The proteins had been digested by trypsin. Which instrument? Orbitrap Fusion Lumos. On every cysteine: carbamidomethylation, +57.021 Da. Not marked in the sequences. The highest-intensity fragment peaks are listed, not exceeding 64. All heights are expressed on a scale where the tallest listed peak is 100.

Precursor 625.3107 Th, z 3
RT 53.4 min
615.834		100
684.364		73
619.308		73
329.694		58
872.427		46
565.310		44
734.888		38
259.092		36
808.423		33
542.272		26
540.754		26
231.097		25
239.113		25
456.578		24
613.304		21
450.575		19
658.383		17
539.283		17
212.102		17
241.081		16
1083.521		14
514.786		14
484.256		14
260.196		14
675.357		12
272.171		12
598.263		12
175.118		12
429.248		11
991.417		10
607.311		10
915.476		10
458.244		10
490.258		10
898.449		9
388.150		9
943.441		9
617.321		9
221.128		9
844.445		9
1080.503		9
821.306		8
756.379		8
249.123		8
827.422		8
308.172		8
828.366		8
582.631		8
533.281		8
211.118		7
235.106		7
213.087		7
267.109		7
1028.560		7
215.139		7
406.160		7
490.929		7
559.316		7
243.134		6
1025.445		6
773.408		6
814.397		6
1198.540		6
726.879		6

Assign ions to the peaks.
y1 at 175.12; y2 at 272.17; y4 at 559.32; y5 at 658.38; y5^2 at 329.69; y6 at 773.41; y7 at 844.45; y8 at 915.48; y8^2 at 458.24; y9 at 1028.56; y9^2 at 514.79; y10^2 at 565.31; y11^2 at 615.83; y12^2 at 684.36; y13^2 at 734.89; y13^3 at 490.26; y14^2 at 808.42; y14^3 at 539.28; b2 at 259.09; b3 at 406.16; y6-NH3 at 756.38; y7-NH3 at 827.42; y8-NH3 at 898.45; y12-H2O^2 at 675.36; b2-H2O at 241.08; b3-H2O at 388.15; b11-H2O at 1198.54; a2 at 231.10; precursor-H2O^3 at 619.31; int(TH-CO) at 211.12; int(TL) at 215.14; int(FT-CO) at 221.13; int(TH) at 239.11; int(FT) at 249.12

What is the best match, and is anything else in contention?
EEFTHTTLAADVMRPR - near certain, 99%
Likely interfering peptide: GIHEYDFEIK, charge 2, m/z 625.80; its peaks: y2 at 260.20; b3 at 308.17; y6 at 814.40; y7 at 943.44; b8 at 991.42; y8 at 1080.50